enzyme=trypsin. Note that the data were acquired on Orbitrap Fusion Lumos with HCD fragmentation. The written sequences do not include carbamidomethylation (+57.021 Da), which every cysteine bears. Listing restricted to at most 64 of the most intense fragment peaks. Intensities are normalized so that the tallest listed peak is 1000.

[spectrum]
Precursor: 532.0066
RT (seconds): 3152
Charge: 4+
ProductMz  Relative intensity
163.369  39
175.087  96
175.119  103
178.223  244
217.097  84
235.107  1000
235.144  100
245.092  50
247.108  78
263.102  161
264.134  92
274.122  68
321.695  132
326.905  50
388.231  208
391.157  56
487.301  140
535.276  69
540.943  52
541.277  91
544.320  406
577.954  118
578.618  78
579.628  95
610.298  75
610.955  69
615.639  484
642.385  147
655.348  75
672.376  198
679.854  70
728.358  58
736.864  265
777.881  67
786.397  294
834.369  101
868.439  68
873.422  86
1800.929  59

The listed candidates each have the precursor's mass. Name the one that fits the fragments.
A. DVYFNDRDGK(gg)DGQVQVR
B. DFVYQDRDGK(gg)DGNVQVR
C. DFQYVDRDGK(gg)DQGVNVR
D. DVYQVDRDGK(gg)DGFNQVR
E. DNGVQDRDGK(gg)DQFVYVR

Pick C, DFQYVDRDGK(gg)DQGVNVR.

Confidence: 0.99
Peak identities: 175.119 = y1; 235.107 = a2; 245.092 = b2-H2O; 263.102 = b2; 388.231 = y3; 391.157 = b3; 487.301 = y4; 535.276 = y9-NH3^2; 544.320 = y5; 655.348 = y6-NH3; 672.376 = y6; 736.864 = y12^2; 777.881 = y13-NH3^2; 786.397 = y13^2